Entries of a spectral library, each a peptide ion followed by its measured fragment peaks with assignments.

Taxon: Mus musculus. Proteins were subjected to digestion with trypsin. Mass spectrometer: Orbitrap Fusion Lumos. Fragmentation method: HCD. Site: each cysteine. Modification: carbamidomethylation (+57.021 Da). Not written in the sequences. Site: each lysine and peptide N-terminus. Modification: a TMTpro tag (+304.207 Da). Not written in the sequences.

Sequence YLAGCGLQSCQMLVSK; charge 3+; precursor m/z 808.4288
• 101.071;57 [immonium Q]
• 110.071;45
• 120.081;54
• 178.255;72
• 178.265;148
• 183.149;56
• 198.087;65 [QS-H2O internal]
• 211.144;45
• 216.098;52 [QS internal]
• 230.170;220
• 232.177;127
• 248.069;102 [SC internal]
• 260.106;44 [QM internal]
• 289.097;130 [CQ internal]
• 305.214;249 [tag ion]
• 323.225;117
• 326.702;88
• 376.128;84 [QSC internal]
• 388.289;142
• 389.725;122
• 418.236;185
• 420.137;50 [CQM internal]
• 423.690;70
• 440.284;48 [a1]
• 450.317;48
• 451.320;738 [y1]
• 463.740;80
• 468.278;211 [b1]
• 482.791;99
• 507.170;51 [SCQM internal]
• 520.281;103
• 537.350;48
• 538.352;999 [y2]
• 579.323;77
• 579.380;132
• 581.363;243 [b2]
• 625.385;68
• 627.828;118
• 637.421;430 [y3]
• 650.417;133
• 652.400;315 [b3]
• 709.422;140 [b4]
• 750.506;229 [y4]
• 754.428;78
• 757.370;70
• 790.475;134
• 791.460;96
• 837.391;58
• 841.457;75 [a5]
• 846.377;68
• 869.450;221 [b5]
• 870.420;78
• 881.547;124 [y5]
• 926.474;543 [b6]
• 964.563;102
• 984.477;95
• 1011.563;136 [a7]
• 1026.001;50
• 1035.002;54
• 1039.557;410 [b7]
• 1056.585;44
• 1122.579;49
• 1167.616;281 [b8]
• 1254.650;84 [b9]
Estimated confidence: almost certain, 99%

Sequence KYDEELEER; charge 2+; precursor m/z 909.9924
• 149.131;55
• 149.138;47
• 149.145;124
• 149.153;107
• 149.160;57
• 149.168;38
• 158.092;50 [y1-NH3]
• 175.119;475 [y1]
• 178.258;112
• 230.171;265
• 232.177;50
• 259.093;39 [EE internal]
• 269.125;40
• 287.135;62 [y2-NH3]
• 304.162;539 [y2]
• 305.215;83 [tag ion]
• 433.205;56 [y3]
• 508.311;73
• 546.289;349 [y4]
• 637.350;100 [b5²⁺]
• 657.321;32 [y5-H2O]
• 675.332;247 [y5]
• 693.893;32 [b6²⁺]
• 709.522;36 [a1]
• 737.518;109 [b1]
• 757.889;37
• 758.414;64 [b7²⁺]
• 786.362;89 [y6-H2O]
• 804.375;999 [y6]
• 822.933;33 [b8²⁺]
• 858.484;44
• 879.976;34
• 901.482;64 [precursor-NH3²⁺]
• 902.378;76 [y7-NH3]
• 919.399;108 [y7]
• 1015.609;192 [b3]
• 1082.467;133 [y8]
• 1144.648;39 [b4]
• 1273.694;71 [b5]
• 1358.690;53
• 1361.697;35
• 1386.774;41 [b6]
• 1487.735;43
• 1488.737;46
• 1489.741;49
• 1514.756;77
• 1515.809;68 [b7]
• 1571.795;41
• 1587.802;32
• 1589.813;132
• 1601.823;34
• 1602.823;42
• 1640.813;32
• 1641.815;81
• 1643.826;84
• 1644.830;158
• 1646.835;147
• 1658.841;381
• 1661.851;690
• 1662.853;800
• 1688.853;31
• 1689.845;52
• 1690.850;59
• 1692.856;34
Estimated confidence: almost certain, 99%

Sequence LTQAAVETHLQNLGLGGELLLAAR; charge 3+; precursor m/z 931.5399
• 110.071;999 [immonium H]
• 136.076;77
• 158.964;92
• 175.119;310 [y1]
• 178.258;521
• 178.267;137
• 211.119;128 [TH-CO internal]
• 223.156;75 [HL-CO internal]
• 229.119;73 [VE internal]
• 230.170;126
• 239.114;162 [TH internal]
• 242.150;73 [LQ internal]
• 246.156;77 [y2]
• 251.150;124 [HL internal]
• 305.214;106 [tag ion]
• 317.193;138 [y3]
• 324.206;94
• 352.198;79 [THL internal]
• 356.193;82 [LQN internal]
• 359.725;364
• 395.244;398
• 418.300;262 [b1]
• 430.276;126 [y4]
• 444.778;235
• 451.321;158
• 519.347;129 [b2]
• 543.360;72 [y5]
• 564.405;94
• 605.354;95
• 606.339;75
• 614.356;205
• 619.347;269 [b9-H2O²⁺]
• 628.352;346 [b9²⁺]
• 647.406;258 [b3]
• 656.446;169 [y6]
• 684.895;158 [b10²⁺]
• 693.408;117
• 718.443;410 [b4]
• 721.385;72
• 748.924;242 [b11²⁺]
• 789.480;836 [b5]
• 792.455;78
• 805.944;197 [b12²⁺]
• 842.511;137 [y8]
• 862.485;112 [b13²⁺]
• 888.549;502 [b6]
• 890.993;87 [b14²⁺]
• 891.501;164 [b14²⁺ isotope]
• 899.532;488 [y9]
• 984.494;207
• 1012.616;209 [y10]
• 1017.590;520 [b7]
• 1069.638;937 [y11]
• 1074.614;79
• 1100.625;304 [b8-H2O]
• 1118.639;534 [b8]
• 1182.725;393 [y12]
• 1296.766;546 [y13]
• 1302.722;74
• 1319.744;163
• 1407.795;168 [y14-NH3]
• 1424.824;518 [y14]
• 1537.912;337 [y15]
• 1674.975;72 [y16]
Estimated confidence: almost certain, 99%

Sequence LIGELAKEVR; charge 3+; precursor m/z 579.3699
• 110.071;47
• 120.081;130
• 136.076;95
• 149.045;82
• 158.964;57
• 167.056;83
• 175.119;193 [y1]
• 178.257;402
• 178.267;143
• 230.170;215
• 232.177;55
• 266.186;58
• 274.188;282 [y2]
• 305.215;171 [tag ion]
• 323.225;87
• 324.689;86
• 388.288;148
• 390.303;55 [a1]
• 418.298;172 [b1]
• 422.241;50
• 451.320;274
• 452.250;100
• 461.304;36
• 476.004;137
• 487.322;64
• 510.332;78 [y6²⁺]
• 519.347;37
• 523.321;45
• 531.382;81 [b2]
• 551.320;337
• 561.368;471
• 562.353;999
• 565.357;43
• 603.365;39 [y8²⁺]
• 659.903;46 [y9²⁺]
• 660.409;54 [y9²⁺ isotope]
• 667.439;67 [b7²⁺]
• 717.448;119 [b4]
• 720.388;46
• 731.964;155 [b8²⁺]
• 732.463;208 [b8²⁺ isotope]
• 754.470;80
• 780.973;38
• 781.479;71
• 781.993;50
• 788.478;55
• 788.983;227
• 789.989;516
• 790.490;944
• 790.909;50
• 803.487;57
• 804.486;94
• 830.536;37 [b5]
• 844.492;97
• 1205.717;76 [y8]
• 1305.809;36
• 1306.794;41
• 1318.794;55 [y9]
• 1349.802;41
• 1416.827;50
• 1420.846;36
• 1421.837;165
• 1427.855;49
• 1449.843;55
Estimated confidence: almost certain, 99%

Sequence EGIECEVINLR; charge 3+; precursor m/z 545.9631
• 102.055;259 [immonium E]
• 116.017;26
• 147.077;20
• 158.093;21 [y1-NH3]
• 175.119;159 [y1]
• 178.053;20
• 178.256;31
• 181.061;79
• 183.113;33
• 185.165;43
• 199.072;116
• 200.140;37 [IN-CO internal]
• 201.124;22
• 228.135;89 [IN internal]
• 230.171;41
• 244.076;58
• 262.086;62 [EC-CO internal]
• 271.177;59 [y2-NH3]
• 272.070;114 [EC-H2O internal]
• 288.204;91 [y2]
• 288.688;28
• 290.081;184 [EC internal]
• 302.685;24
• 305.215;40 [tag ion]
• 310.103;25
• 327.204;33 [VIN internal]
• 367.207;43
• 368.193;22
• 385.220;85 [y3-NH3]
• 389.149;52 [CEV internal]
• 401.113;52
• 401.718;31
• 402.247;336 [y3]
• 413.216;24
• 434.258;196 [b1]
• 443.236;20 [y7-H2O²⁺]
• 452.239;23 [y7²⁺]
• 463.285;21 [a2]
• 473.269;23 [b2-H2O]
• 490.276;49
• 491.280;999 [b2]
• 498.304;30 [y4-NH3]
• 500.181;21
• 515.331;808 [y4]
• 576.369;296 [a3]
• 603.361;34
• 604.364;885 [b3]
• 614.400;669 [y5]
• 705.412;68 [a4]
• 725.431;79 [y6-H2O]
• 726.423;22 [y6-NH3]
• 732.408;27
• 733.407;564 [b4]
• 743.443;475 [y6]
• 802.429;150
• 865.444;30 [a5]
• 885.465;27 [y7-H2O]
• 886.449;30 [y7-NH3]
• 893.438;83 [b5]
• 903.474;473 [y7]
• 994.485;30 [a6]
• 1014.505;74 [y8-H2O]
• 1022.480;187 [b6]
• 1032.517;99 [y8]
Estimated confidence: almost certain, 99%

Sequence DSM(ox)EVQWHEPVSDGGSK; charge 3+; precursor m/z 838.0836
• 110.072;422 [immonium H]
• 159.092;266 [immonium W]
• 178.053;84
• 178.256;622
• 178.266;317
• 210.025;275
• 230.171;146
• 232.177;69
• 239.114;81
• 246.750;70
• 249.988;80
• 267.109;135
• 289.144;121
• 296.151;68
• 296.849;70
• 305.215;119 [tag ion]
• 307.837;69
• 319.846;66
• 323.226;173
• 324.147;114
• 389.197;89
• 392.179;78
• 404.283;99
• 420.242;173 [b1]
• 441.714;110
• 442.468;72
• 451.320;246 [y1]
• 453.188;85 [WHE internal]
• 472.073;164
• 514.233;76
• 538.352;107 [y2]
• 595.374;133 [y3]
• 602.785;68
• 610.540;72
• 619.408;74
• 635.313;105
• 652.395;349 [y4]
• 658.843;96 [y10²⁺]
• 667.310;114 [b8²⁺]
• 668.246;529
• 699.837;117
• 700.330;69
• 719.357;154 [b4-CH4SO]
• 722.255;141
• 731.836;166 [b9²⁺]
• 767.420;100 [y5]
• 783.353;208 [b4]
• 817.083;122
• 818.424;228 [b5-CH4SO]
• 820.329;999
• 854.456;211 [y6]
• 882.425;290 [b5]
• 936.165;77
• 946.481;236 [b6-CH4SO]
• 1010.480;382 [b6]
• 1050.579;702 [y8]
• 1132.568;272 [b7-CH4SO]
• 1144.559;106
• 1196.557;122 [b7]
• 1316.675;99 [y10]
• 1502.768;69 [y11]
• 1514.826;93
• 1519.869;137
• 1588.390;76
Estimated confidence: almost certain, 99%